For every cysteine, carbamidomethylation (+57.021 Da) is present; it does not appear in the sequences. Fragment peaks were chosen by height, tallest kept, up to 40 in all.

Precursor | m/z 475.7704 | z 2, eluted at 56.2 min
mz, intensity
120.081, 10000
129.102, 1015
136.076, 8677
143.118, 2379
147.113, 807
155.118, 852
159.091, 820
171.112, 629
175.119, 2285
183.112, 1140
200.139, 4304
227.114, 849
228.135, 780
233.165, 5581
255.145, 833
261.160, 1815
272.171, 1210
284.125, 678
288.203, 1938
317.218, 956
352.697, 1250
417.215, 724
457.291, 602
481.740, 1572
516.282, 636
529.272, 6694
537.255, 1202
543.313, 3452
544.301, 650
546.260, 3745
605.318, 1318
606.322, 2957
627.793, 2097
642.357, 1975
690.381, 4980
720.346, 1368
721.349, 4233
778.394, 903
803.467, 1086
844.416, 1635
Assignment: FLFPEGIK
P(correct): 99%
Alternatives: n/a
PTMs: none | Elemental formula: C48H71N9O11 | Monoisotopic mass: 949.5273 Da | Bonds covered: 5 of 7 | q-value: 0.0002 | Order not shown by the fragments: P4-E5, G6-I7
Annotation:
| m/z | ion |
|---|---|
| 120.081 | imm. F |
| 129.102 | y1-H2O |
| 147.113 | y1 |
| 233.165 | a2 |
| 261.160 | b2 |
| 284.125 | internal PEG |
| 317.218 | y3 |
| 543.313 | y5 |
| 690.381 | y6 |
| 803.467 | y7 |

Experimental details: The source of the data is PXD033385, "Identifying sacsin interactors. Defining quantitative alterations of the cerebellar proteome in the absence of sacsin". Species in the dataset: Homo sapiens and Mus musculus. Mouse cerebellum lysed in 8 M urea, in-solution trypsin digestion, label-free nLC-ESI-MS/MS on Orbitrap Exploris 480; sacsin immunoprecipitation eluates from differentiated SH-SY5Y cells analysed on Q Exactive HF. The sample: strain: C57BL/6; material: cerebellum; genotype: Sacs knockout; extract: whole tissue lysate (8 M urea); method: Orbitrap Exploris 480. Enzymatic digestion was performed using trypsin. The data were collected using HCD fragmentation.